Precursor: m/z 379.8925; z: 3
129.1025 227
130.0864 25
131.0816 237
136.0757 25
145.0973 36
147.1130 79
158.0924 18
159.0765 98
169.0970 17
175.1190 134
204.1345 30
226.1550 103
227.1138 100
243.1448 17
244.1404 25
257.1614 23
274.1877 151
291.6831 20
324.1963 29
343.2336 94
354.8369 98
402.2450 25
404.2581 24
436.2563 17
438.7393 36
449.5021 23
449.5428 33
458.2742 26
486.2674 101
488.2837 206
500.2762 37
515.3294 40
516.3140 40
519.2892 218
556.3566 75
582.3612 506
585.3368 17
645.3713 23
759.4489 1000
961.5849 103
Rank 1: SAATPKPAAPVK - very likely, 90%
Mods: none
Molecular formula: C51H88N14O15
Calculated monoisotopic mass: 1136.6554 Da
Explained intensity: 35%
Backbone bonds with an ion: 5 of 11
Precursor neutral mass: 1136.656 Da
Order not fixed by the main ion series: S1-A2, A3-T4, P5-K6, P7-A9, P10-V11
Fragment assignments: y1-H2O+ 129.1025, y1-NH3+ 130.0864, a2+ 131.0816, y1+ 147.1130, b2+ 159.0765, y6++ 291.6831, y3+ 343.2336, y8++ 404.2581, int(PAAPV) 436.2563, y6+ 582.3612, y10-H2O+ 961.5849

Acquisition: Material from Arabidopsis thaliana was analysed. Sample details: strain: Col-0; extract: anti-YFP co-immunoprecipitate. Peptides were generated by digestion with trypsin. Instrument for these spectra: Q Exactive. Fragment m/z values are singly charged equivalents where a charge could be assigned, and as recorded otherwise.